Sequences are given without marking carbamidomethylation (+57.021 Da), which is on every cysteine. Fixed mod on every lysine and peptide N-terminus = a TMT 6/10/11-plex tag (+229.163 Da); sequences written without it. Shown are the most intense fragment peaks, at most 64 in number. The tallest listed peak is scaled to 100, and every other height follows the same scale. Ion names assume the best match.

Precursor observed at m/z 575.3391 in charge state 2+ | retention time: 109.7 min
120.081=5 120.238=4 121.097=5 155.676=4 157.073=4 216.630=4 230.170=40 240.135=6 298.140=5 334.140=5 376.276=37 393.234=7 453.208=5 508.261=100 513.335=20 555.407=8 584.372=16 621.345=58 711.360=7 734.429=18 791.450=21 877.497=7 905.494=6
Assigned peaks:
393.234,b(1)
508.261,b(2)
621.345,b(3)
734.429,b(4)
791.450,b(5)
905.494,b(6)
877.497,a(6)
230.170,intact tag
Proposed peptide: YDIIGNIL
Confidence: high, 99%
PTMs: only the fixed ones
Formula: C51[13C]4H89N10[15N]O15
Calculated mass: 1148.6644 Da
Error: -0.7 ppm
Bond coverage: 6 of 7
Taxon: Mus musculus
Neutral mass: 1148.664 Da

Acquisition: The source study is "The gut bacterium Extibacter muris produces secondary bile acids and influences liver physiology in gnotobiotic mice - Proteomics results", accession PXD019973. Sample species: Mus musculus. Sample details: material: liver. The protease here was trypsin. Tandem mass spectra were obtained on Q Exactive HF.